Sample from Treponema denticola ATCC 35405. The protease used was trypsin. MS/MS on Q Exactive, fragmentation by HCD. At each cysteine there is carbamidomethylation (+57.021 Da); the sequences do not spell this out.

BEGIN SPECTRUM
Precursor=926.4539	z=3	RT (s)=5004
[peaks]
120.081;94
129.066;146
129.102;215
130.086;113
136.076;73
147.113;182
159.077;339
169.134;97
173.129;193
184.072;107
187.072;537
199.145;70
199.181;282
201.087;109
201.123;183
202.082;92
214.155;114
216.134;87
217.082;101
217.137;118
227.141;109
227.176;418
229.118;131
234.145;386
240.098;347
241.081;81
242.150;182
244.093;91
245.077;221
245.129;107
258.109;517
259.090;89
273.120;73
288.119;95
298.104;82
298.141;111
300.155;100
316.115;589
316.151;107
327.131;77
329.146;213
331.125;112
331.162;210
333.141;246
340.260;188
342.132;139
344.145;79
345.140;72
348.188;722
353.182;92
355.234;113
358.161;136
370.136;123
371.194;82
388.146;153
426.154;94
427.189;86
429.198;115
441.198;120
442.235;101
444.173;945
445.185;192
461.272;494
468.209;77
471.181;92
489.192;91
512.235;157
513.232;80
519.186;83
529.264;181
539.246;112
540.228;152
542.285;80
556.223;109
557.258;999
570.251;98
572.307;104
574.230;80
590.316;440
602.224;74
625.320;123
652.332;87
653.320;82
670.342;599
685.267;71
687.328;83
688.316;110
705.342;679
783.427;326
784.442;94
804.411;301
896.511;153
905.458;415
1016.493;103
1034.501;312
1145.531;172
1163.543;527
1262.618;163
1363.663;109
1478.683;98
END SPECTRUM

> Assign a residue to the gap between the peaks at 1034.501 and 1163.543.
The difference is 129.042, which corresponds to glutamate (E), residue mass 129.043.

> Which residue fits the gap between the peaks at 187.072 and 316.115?
Observed 129.043, residue mass 129.043, matched to glutamate (E).

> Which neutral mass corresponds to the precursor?
2776.340 Da; that is (m/z − 1.00728) times 3.

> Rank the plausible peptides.
DAEQIIILMGSGADTVEETVDELNSK, probability 99%

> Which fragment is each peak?
y1 = 147.113, y2 = 234.145, y3 = 348.188, y4 = 461.272, y5 = 590.316, y6 = 705.342, y7 = 804.411, y8 = 905.458, y9 = 1034.501, y10 = 1163.543, y11 = 1262.618, y12 = 1363.663, y13 = 1478.683, b2 = 187.072, b3 = 316.115, b4 = 444.173, b5 = 557.258, b6 = 670.342, b7 = 783.427, b8 = 896.511, y1-H2O = 129.102, y1-NH3 = 130.086, y2-H2O = 216.134, y3-NH3 = 331.162, y5-H2O = 572.307, y6-H2O = 687.328, y6-NH3 = 688.316, y9-H2O = 1016.493, y10-H2O = 1145.531, b3-H2O = 298.104, b5-H2O = 539.246, b5-NH3 = 540.228, b6-H2O = 652.332, b6-NH3 = 653.320, a2 = 159.077, a3 = 288.119, a5 = 529.264, internal-GA = 129.066, internal-TV-CO = 173.129, internal-NS-H2O = 184.072, internal-II-CO = 199.181, internal-AE = 201.087, internal-TV = 201.123, internal-NS = 202.082, internal-QI-CO = 214.155, internal-DT = 217.082, internal-II = 227.176, internal-VE = 229.118, internal-EQ-H2O = 240.098, internal-QI = 242.150, internal-GAD = 244.093, internal-DE = 245.077, internal-EQ = 258.109, internal-GSGA = 273.120, internal-DTV-H2O = 298.141, internal-DTV = 316.151, internal-AEQ = 329.146, internal-SGAD = 331.125, internal-III = 340.260, internal-VDE = 344.145, internal-GADT = 345.140, internal-EQI-H2O = 353.182, internal-QII = 355.234, internal-VEE = 358.161, internal-EQI = 371.194

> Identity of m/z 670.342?
The ion b6 accounts for m/z 670.342: the first 6 residues (DAEQII), charge 1+.

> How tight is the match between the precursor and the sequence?
Calculated m/z: 926.4514; error: +2.7 ppm.

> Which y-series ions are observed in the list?
y1, y2, y3, y4, y5, y6, y7, y8, y9, y10, y11, y12 and y13.